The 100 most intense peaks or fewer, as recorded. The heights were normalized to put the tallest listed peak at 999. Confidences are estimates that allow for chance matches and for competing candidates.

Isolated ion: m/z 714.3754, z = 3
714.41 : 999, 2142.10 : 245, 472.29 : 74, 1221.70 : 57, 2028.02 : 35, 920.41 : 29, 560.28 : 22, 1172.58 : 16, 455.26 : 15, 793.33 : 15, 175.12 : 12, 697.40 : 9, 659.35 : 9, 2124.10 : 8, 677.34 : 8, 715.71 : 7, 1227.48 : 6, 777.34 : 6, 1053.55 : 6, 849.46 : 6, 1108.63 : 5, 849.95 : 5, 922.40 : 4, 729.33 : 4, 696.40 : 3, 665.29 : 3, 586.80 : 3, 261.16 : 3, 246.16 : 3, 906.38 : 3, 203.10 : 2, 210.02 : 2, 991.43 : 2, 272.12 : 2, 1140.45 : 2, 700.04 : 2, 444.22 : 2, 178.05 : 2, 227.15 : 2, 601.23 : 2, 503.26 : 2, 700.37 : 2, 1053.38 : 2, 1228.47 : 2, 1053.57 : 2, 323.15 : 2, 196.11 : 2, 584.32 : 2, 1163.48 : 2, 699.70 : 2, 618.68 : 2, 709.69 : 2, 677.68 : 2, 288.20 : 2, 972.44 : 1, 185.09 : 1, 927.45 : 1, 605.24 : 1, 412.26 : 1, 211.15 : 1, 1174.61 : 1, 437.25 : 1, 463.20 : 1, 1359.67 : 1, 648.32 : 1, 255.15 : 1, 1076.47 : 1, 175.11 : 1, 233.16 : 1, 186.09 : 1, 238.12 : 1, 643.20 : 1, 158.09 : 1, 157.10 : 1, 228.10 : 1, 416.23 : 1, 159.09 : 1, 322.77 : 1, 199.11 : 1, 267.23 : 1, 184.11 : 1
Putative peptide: SAERPTYDAPTVRPGSPARL (confidence 0.60) / none of these (confidence 0.40)
Observed mass: 2140.104 Da
Peak identities: [(288.20, "y2"), (697.40, "y7"), (1221.70, "y12"), (849.46, "y16++"), (618.68, "y17+++"), (444.22, "b4"), (920.41, "b8"), (991.43, "b9"), (927.45, "b18++")]

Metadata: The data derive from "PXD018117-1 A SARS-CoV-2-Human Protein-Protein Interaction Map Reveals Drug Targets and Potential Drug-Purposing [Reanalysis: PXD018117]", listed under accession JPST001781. Protease used: trypsin. Spectra from Q Exactive Plus.